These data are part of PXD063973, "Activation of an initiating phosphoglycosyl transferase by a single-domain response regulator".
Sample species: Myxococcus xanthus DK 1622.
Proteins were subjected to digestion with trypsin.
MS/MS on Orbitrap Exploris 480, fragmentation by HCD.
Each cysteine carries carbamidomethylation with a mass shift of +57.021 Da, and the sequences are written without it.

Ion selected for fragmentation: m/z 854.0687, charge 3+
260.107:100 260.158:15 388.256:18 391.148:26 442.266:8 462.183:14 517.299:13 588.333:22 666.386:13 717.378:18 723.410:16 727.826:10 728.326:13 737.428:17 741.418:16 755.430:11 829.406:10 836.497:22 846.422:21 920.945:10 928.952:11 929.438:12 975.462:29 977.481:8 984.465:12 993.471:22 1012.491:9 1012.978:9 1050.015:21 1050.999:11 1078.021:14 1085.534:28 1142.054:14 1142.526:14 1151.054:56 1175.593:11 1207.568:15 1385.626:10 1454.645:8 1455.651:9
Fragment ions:
260.158 → y2 +IQ
388.256 → y3 +K
517.299 → y4 +E
588.333 → y5 +A
717.378 → y6 +E
846.422 → y7 +E
975.462 → y8 +E
1175.593 → y10 +SI
928.952 → y17^2
993.471 → y18^2 +E
1050.015 → y19^2 +L
1085.534 → y20^2 +A
1151.054 → y21^2 +M
260.107 → b2 +MQ
391.148 → b3 +M
462.183 → b4 +A
1385.626 → b13
1207.568 → b22^2
829.406 → y7-NH3
984.465 → y18-H2O^2
1142.054 → y21-H2O^2
1454.645 → b14-H2O
727.826 → b14-H2O^2
728.326 → b14-NH3^2
1142.526 → b21-NH3^2
442.266 → internal AEKI
1455.651 → b14-H2O isotope
Possible identities:
1. MQMALESVDHTAASIEEEAEKIQ (99%)
Chemical formula: C106H174N28O41S2
Monoisotopic mass: 2559.1833 Da
Precursor error: +0.4 ppm
Matched intensity: 77%
Bonds covered: 14 of 22
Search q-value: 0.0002
Protein match: PspA/IM30 family protein (MXAN_5703, Q1D0I2)
Organism: Myxococcus xanthus
Neutral mass: 2559.184 Da
Residues whose order the peaks leave open: M1-Q2, S7-A13, S14-I15